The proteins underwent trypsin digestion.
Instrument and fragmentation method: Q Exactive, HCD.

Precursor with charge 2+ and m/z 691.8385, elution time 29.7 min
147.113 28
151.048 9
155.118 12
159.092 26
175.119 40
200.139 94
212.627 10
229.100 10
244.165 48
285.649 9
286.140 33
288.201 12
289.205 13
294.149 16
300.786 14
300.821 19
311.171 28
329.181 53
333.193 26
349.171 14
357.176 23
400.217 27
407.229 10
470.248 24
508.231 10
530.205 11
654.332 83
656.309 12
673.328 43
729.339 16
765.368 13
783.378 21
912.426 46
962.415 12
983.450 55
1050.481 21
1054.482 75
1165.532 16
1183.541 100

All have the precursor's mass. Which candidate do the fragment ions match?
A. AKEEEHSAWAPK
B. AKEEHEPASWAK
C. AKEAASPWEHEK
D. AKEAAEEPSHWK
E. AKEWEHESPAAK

Select D (AKEAAEEPSHWK). How many b and y ions does each candidate match? 7 for A, 7 for B, 9 for C, 15 for D and 7 for E.

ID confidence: high
Fragment assignments:
- y1, 147.113
- immonium W, 159.092
- b2, 200.139
- b3-18, 311.171
- b3, 329.181
- y2, 333.193
- b4, 400.217
- y3, 470.248
- internal PSHW, 508.231
- y5, 654.332
- y11^2, 656.309
- b7, 729.339
- y6-18, 765.368
- y6, 783.378
- y7, 912.426
- y8, 983.450
- b10, 1050.481
- y9, 1054.482
- y10-18, 1165.532
- y10, 1183.541